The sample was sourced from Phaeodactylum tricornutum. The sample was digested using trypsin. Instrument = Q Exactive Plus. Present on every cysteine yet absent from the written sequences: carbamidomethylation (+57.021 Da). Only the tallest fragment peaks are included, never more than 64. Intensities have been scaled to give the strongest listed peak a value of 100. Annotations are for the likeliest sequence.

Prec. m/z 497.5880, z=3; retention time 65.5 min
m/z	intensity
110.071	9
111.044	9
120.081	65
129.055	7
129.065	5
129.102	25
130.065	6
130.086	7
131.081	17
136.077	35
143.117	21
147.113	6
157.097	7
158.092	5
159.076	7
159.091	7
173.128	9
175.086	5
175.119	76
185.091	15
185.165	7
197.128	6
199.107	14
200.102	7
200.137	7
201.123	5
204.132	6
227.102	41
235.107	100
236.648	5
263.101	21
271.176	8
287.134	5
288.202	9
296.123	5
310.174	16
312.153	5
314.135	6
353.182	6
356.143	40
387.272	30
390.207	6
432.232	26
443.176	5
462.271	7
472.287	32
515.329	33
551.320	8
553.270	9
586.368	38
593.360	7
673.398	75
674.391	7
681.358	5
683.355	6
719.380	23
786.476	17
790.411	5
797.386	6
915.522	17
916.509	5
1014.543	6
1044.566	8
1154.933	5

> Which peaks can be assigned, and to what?
y(1) = 175.119, y(2) = 288.202, y(3) = 387.272, y(4) = 515.329, y(5) = 586.368, y(6) = 673.398, y(7) = 786.476, y(8) = 915.522, y(9) = 1044.566, b(2) = 263.101, y(1)-17 = 158.092, y(2)-17 = 271.176, a(2) = 235.107, int. SA-28 = 131.081, int. SP-28 = 157.097, int. SA = 159.076, int. IS-28 = 173.128, int. SP = 185.091, int. PE-28 = 199.107, int. AQ = 200.102, int. IS = 201.123, int. PE = 227.102, int. SAQ = 287.134, int. SPE-18 = 296.123, int. SPE = 314.135, int. PEE = 356.143, int. SPEE = 443.176, F immonium = 120.081

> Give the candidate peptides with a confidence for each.
#1 DFSPEEISAQVLR	99%

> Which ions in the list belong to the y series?
y1, y2, y3, y4, y5, y6, y7, y8 and y9.